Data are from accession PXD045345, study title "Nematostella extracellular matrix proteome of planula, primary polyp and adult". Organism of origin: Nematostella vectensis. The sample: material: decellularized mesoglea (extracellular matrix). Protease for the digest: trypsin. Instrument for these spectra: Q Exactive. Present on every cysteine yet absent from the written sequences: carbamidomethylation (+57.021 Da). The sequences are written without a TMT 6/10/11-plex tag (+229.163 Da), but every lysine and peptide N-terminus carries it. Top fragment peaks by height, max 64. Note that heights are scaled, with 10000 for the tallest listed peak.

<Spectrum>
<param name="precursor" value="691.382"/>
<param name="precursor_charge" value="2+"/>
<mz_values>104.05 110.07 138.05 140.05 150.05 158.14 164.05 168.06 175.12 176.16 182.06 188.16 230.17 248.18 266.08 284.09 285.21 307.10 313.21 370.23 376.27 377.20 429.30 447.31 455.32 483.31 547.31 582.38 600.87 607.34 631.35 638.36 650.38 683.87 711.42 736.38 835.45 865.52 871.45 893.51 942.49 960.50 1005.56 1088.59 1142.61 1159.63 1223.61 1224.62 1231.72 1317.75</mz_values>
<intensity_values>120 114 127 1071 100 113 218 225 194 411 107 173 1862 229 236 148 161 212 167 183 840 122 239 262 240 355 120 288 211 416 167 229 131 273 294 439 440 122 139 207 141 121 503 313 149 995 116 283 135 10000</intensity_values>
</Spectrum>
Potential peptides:
1) M(+15.99)GIVECAK (90%)
Modified residues: oxidation on M1 | Share of listed intensity explained: 28% | Bonds covered: 6 of 7 | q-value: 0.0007 | Species: Nematostella vectensis | Observed mass: 1380.749 Da
Interpreted peaks: 104.05 = immonium M, 230.17 = whole tag, 370.23 = b2-CH4SO, 376.27 = y1, 377.20 = b1, 429.30 = y2-H2O, 447.31 = y2, 483.31 = b3-CH4SO, 547.31 = b3, 582.38 = b4-CH4SO, 607.34 = y3, 711.42 = b5-CH4SO, 736.38 = y4, 835.45 = y5, 871.45 = b6-CH4SO, 942.49 = b7-CH4SO, 1005.56 = y7